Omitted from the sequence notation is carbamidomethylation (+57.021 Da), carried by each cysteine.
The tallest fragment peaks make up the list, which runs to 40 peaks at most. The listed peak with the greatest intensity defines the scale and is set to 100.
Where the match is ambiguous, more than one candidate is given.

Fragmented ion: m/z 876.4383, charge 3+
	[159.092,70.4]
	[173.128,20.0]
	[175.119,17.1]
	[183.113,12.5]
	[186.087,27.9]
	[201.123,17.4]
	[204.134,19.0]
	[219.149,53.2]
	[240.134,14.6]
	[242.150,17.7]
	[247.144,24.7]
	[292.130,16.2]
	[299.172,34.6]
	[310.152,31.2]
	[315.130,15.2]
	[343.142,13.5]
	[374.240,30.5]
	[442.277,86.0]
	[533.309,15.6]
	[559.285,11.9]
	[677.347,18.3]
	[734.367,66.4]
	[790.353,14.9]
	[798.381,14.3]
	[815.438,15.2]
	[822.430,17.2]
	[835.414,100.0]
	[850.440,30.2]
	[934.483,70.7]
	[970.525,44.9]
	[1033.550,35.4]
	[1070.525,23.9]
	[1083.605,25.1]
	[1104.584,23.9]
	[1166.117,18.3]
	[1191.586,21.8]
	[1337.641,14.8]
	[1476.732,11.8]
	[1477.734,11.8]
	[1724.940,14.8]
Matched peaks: imm W at 159.092 | internal-LS-CO at 173.128 | internal-LS-H2O at 183.113 | internal-LS at 201.123 | y2 at 204.134 | a2 at 219.149 | b2 at 247.144 | internal-FGS at 292.130 | y4 at 374.240 | b6-H2O at 559.285 | y7 at 677.347 | y8 at 734.367 | y9 at 835.414 | y10 at 934.483 | y11 at 1033.550 | y12 at 1104.584 | b13 at 1337.641 | y15 at 1476.732 | y15 iso1 at 1477.734
Peptide call: VFGSSVDLSKMGEWAVVTGSTDGIGK (prob. 90%)
Modifications: none | Precursor mass error: -0.7 ppm | Bond coverage: 11 of 25 | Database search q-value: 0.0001 | Taxon: Drosophila melanogaster | Residues whose order the peaks leave open: V1-F2, G3-M11, G12-E13, S20-D22, G23-I24, G25-K26

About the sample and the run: organism=Drosophila melanogaster. The sample: material: ovary; genotype: transgenic Zucchini-TurboID; treatment: bait: Zucchini-TurboID; extract: streptavidin-enriched biotinylated peptides. The proteins had been digested by trypsin. Setup: Orbitrap Eclipse, HCD.